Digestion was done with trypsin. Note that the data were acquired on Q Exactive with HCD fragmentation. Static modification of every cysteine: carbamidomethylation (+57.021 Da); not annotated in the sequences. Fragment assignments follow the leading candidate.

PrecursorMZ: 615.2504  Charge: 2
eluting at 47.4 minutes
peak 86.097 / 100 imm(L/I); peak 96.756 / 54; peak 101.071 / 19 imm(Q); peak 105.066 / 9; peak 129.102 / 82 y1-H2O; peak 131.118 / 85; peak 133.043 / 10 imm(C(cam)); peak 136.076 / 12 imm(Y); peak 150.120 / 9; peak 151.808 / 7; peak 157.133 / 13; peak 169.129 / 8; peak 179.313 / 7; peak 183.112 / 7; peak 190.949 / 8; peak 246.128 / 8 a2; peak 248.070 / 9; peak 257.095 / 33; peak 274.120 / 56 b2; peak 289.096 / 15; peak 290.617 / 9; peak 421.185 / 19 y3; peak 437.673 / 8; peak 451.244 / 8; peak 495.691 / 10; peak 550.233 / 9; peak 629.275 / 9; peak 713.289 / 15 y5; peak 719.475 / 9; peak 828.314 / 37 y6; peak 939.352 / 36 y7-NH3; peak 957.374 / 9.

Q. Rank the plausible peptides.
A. LCQDYENCK
Match confidence: firm, 99%
Also possible: n/a

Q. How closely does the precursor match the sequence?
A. Theory gives m/z 615.2499; the error is then +0.8 ppm.

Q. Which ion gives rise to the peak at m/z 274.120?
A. Peak at m/z 274.120, assigned b2: the first 2 residues (LC), charge 1+.